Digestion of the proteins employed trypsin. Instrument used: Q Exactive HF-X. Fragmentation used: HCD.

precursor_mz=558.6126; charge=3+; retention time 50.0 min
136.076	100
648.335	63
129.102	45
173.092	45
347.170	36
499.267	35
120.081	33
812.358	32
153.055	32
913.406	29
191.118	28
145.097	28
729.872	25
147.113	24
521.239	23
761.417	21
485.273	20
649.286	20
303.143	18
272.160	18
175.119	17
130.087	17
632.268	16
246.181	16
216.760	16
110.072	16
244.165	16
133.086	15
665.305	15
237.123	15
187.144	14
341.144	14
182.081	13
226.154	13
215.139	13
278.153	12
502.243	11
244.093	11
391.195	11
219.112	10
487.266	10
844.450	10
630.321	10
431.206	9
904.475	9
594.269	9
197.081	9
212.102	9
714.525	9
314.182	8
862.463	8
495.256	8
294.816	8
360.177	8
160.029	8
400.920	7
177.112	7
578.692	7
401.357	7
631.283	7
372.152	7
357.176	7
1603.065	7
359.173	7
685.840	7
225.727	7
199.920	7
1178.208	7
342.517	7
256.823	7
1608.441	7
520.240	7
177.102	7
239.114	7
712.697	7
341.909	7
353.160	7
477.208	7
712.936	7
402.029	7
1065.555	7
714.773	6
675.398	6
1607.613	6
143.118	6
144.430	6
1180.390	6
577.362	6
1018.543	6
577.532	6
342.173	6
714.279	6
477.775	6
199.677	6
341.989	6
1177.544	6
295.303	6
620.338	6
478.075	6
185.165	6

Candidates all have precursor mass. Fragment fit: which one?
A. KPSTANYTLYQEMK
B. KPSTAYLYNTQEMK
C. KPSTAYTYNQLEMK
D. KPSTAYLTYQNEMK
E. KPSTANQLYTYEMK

Answer D: KPSTAYLTYQNEMK.

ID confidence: secure
Labelled peaks: y1-H2O 129.102; y1-NH3 130.087; immonium Y 136.076; y1 147.113; b2 226.154; y2 278.153; int PSTA 357.176; int QNE 372.152; b5 485.273; int PSTAY 520.240; y4 521.239; a6 620.338; b6-H2O 630.321; y5-H2O 631.283; y5-NH3 632.268; b6 648.335; b7 761.417; y6 812.358; b8-H2O 844.450; b8 862.463; y7 913.406